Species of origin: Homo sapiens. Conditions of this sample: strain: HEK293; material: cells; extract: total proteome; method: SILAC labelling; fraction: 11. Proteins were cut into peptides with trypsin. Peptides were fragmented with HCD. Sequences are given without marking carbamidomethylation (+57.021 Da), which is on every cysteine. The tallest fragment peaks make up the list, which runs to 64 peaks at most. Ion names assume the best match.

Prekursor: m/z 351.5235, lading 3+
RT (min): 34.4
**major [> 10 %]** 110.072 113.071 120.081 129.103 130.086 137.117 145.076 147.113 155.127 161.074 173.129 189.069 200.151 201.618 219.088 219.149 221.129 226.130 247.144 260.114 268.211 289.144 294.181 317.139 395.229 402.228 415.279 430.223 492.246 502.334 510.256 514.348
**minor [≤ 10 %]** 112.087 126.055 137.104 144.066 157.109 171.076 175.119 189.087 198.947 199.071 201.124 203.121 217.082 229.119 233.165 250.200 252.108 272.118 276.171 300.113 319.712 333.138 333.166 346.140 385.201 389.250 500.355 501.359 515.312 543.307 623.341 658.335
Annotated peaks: 112.087 (imm(R-NH3)), 120.081 (imm(F)), 129.103 (y1-H2O), 130.086 (y1-NH3), 147.113 (y1), 189.087 (int. DT-CO), 199.071 (int. DT-H2O), 201.124 (int. LD-CO), 217.082 (int. DT), 229.119 (int. LD), 276.171 (y2-H2O), 289.144 (a2), 294.181 (y2), 300.113 (b2-NH3), 317.139 (b2), 395.229 (y3), 402.228 (a3), 430.223 (b3), 492.246 (y4-H2O), 510.256 (y4), 515.312 (a4), 543.307 (b4), 623.341 (y5), 658.335 (b5)
Putative IDs:
- RCLLDTFK, 99%
Modifications: only the fixed ones
Calculated mass: 1051.5485 Da
Precursor error: +0.2 ppm
Backbone bonds with an ion: 6 of 7
Neutral mass: 1051.549 Da
Residues the ladder does not order: R1-C2